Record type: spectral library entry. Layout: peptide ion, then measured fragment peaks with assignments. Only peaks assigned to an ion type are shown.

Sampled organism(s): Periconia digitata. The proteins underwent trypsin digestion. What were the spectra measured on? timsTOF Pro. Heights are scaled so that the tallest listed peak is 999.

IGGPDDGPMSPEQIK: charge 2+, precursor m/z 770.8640
```text
440.21(12) <b5>
537.22(12) <b6-H2O>
555.24(26) <b6>
612.26(14) <b7>
614.35(61) <y5>
701.38(34) <y6>
840.35(29) <b9>
927.38(23) <b10>
929.47(51) <y8>
986.49(65) <y9>
1101.53(19) <y10>
1313.59(49) <y12>
1352.60(15) <y13-H2O>
1370.62(117) <y13>
1427.65(77) <y14>
1540.72(999) <prec>
```
Posterior probability: 99%

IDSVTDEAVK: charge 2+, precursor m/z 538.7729
```text
229.11(20) <b2>
298.14(20) <b3-H2O>
316.14(38) <b3>
317.21(16) <y3>
346.12(11) <internal-TDE>
397.20(21) <b4-H2O>
403.18(12) <internal-DSVT>
415.71(32) <y8-H2O^2>
417.16(28) <internal-TDEA>
446.26(29) <y4>
561.28(85) <y5>
644.32(15) <y6-H2O>
662.33(539) <y6>
743.37(12) <y7-H2O>
761.40(209) <y7>
813.36(15) <b8-H2O>
830.40(32) <y8-H2O>
848.43(999) <y8>
945.45(157) <y9-H2O>
963.46(815) <y9>
1076.54(69) <prec>
```
Posterior probability: 99%